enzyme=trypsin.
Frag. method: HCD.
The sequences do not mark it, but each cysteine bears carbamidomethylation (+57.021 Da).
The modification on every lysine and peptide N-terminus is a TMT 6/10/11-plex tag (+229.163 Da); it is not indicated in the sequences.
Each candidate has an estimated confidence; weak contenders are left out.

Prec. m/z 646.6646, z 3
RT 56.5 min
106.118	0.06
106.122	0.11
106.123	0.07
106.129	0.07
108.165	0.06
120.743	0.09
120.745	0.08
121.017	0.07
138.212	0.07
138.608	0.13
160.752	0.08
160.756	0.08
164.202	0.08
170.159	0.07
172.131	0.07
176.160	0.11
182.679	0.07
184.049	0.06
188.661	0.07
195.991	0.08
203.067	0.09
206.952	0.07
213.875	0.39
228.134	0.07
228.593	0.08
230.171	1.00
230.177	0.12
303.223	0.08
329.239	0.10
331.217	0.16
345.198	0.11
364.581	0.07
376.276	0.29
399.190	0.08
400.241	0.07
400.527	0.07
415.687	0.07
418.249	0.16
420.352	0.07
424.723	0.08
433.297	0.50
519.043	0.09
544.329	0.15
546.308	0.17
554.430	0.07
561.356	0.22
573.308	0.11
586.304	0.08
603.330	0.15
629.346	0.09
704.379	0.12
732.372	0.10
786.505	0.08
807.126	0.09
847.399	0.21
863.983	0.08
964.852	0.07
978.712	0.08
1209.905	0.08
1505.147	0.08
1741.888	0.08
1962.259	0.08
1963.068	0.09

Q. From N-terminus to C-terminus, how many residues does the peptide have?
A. It contains 14 residues.

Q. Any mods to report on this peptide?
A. No.

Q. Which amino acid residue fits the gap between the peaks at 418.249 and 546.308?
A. The residue matching the gap of 128.059 is glutamine (Q), residue mass 128.059.

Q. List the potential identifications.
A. TSQGEDSTDNLQGK
Chance of being right: 99%

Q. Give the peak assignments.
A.
cleaved tag: 230.171
y2: 433.297
y1: 376.276
y3: 561.356
b6: 847.399
b3: 546.308
b2: 418.249
b1: 331.217
y3-NH3: 544.329
b4: 603.330
a5: 704.379
b5: 732.372
a1: 303.223
b4-NH3: 586.304
b2-H2O: 400.241

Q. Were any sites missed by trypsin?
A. Missed sites: 0.

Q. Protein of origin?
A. Titin (clone 1.14, B7Z0I8), residues 2287 to 2300; number of other genes with the same peptide: 1.

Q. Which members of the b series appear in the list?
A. b1, b2, b3, b4, b5 and b6.

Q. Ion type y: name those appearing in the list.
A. y1, y2 and y3.